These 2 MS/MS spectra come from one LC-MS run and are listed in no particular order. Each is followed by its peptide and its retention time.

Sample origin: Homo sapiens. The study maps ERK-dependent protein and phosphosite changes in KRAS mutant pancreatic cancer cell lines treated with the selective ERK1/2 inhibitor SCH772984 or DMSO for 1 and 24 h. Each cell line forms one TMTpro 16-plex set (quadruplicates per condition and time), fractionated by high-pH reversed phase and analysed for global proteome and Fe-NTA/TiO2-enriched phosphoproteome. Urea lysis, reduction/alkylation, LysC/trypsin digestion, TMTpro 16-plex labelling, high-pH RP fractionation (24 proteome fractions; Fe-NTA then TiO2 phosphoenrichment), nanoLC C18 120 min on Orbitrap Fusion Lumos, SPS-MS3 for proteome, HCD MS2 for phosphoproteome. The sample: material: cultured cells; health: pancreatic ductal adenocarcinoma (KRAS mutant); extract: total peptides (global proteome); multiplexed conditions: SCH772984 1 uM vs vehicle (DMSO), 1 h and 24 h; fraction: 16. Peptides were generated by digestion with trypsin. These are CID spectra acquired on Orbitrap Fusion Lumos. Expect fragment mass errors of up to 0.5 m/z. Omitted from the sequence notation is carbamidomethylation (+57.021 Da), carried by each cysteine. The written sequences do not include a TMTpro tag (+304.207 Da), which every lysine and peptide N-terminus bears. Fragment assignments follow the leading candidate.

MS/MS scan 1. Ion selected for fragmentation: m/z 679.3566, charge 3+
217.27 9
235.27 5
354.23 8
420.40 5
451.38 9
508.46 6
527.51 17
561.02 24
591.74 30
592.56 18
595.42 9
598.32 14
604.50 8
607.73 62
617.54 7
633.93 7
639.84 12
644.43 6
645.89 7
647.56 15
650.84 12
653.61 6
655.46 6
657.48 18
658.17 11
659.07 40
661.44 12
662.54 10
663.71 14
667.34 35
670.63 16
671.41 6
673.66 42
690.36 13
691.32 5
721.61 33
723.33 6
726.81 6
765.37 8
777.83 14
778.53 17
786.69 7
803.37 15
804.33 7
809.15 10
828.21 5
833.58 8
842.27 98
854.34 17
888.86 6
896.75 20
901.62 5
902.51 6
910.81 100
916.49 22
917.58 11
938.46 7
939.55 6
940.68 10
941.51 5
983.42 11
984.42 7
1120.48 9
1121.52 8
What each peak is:
- 354.23: y3 +HPT
- 595.42: y5 +IQ
- 854.34: y7 +MQ
- 983.42: y8 +E
- 1120.48: y9 +H
- 561.02: y9^2
- 617.54: y10^2 +L
- 809.15: y14^2
- 690.36: b4
- 803.37: b5 +L
- 916.49: b6 +L
- 527.51: b7^2 +H
- 591.74: b8^2 +E
- 657.48: b9^2 +M
- 721.61: b10^2 +Q
- 777.83: b11^2 +I
- 842.27: b12^2 +Q
- 910.81: b13^2 +H
- 639.84: b14^3 +P
- 901.62: b13-H2O^2
- 691.32: b4 isotope
- 804.33: b5 isotope
- 917.58: b6 isotope
- 984.42: y8 isotope
Plausible peptides:
- DGNVLLHEMQIQHPT 99%
RT: 68.5 min

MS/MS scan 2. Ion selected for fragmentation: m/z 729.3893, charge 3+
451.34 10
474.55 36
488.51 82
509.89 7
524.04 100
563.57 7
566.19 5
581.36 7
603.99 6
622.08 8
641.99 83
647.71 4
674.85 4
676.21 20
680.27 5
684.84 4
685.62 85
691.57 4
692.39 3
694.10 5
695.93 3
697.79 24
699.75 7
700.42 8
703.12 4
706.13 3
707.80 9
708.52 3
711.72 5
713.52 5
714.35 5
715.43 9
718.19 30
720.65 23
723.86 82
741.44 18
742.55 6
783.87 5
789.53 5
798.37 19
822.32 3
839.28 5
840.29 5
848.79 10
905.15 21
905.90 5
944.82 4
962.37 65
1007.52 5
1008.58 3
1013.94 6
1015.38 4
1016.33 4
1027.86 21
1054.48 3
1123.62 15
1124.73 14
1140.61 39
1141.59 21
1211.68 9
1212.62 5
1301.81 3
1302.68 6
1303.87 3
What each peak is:
- 1140.61: y10
- 1211.68: y11 +A
- 674.85: y12^2 +H
- 581.36: b2 +YI
- 741.44: b3 +C
- 488.51: b5^2 +PH
- 524.04: b6^2 +A
- 622.08: b8^2 +PV
- 798.37: b11^2 +RPV
- 848.79: b12^2 +T
- 905.15: b13^2 +L
- 962.37: b14^2 +N
- 641.99: b14^3
- 1027.86: b15^2 +M
- 685.62: b15^3
- 1123.62: y10-NH3
- 742.55: b3 isotope
- 1124.73: y10-NH3 isotope
- 1141.59: y10 isotope
- 1212.62: y11 isotope
Plausible peptides:
- YICPHAPVRPVTLNMN 99%
RT: 67.0 min